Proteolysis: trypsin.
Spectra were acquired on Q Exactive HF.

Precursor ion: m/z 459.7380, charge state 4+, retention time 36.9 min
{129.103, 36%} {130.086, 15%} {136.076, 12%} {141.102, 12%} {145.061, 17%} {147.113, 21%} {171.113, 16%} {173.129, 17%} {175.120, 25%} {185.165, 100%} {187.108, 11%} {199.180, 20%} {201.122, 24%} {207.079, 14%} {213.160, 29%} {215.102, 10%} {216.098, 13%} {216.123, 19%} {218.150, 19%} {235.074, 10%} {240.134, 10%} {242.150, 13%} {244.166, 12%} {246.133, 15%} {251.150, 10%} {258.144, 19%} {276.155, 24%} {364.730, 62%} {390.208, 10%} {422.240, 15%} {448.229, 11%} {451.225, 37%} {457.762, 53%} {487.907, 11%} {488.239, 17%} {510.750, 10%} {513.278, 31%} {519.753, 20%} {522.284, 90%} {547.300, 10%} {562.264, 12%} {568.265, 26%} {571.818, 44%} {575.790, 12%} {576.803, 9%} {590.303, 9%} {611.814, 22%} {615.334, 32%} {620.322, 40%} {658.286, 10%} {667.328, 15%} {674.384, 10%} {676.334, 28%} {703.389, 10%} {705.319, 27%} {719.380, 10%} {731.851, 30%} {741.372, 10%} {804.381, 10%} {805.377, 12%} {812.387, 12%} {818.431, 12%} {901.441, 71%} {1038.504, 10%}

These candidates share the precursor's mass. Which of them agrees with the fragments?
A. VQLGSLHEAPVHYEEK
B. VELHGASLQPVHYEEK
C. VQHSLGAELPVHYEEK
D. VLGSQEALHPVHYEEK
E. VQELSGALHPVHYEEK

Answer: D (VLGSQEALHPVHYEEK). Matching the b and y ions to the spectrum gives 8 for A, 8 for B, 7 for C, 13 for D and 10 for E.

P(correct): 0.99
Peaks accounted for: 129.10 (y1-H2O), 130.09 (y1-NH3), 136.08 (imm Y), 147.11 (y1), 185.17 (a2), 213.16 (b2), 258.14 (y2-H2O), 276.16 (y2), 451.23 (y7(2+)), 510.75 (y8-H2O(2+)), 519.75 (y8(2+)), 568.27 (y4), 611.81 (y10(2+)), 667.33 (y11-H2O(2+)), 676.33 (y11(2+)), 705.32 (y5), 731.85 (y12-NH3(2+)), 804.38 (y6), 812.39 (y14(2+)), 901.44 (y7), 1038.50 (y8)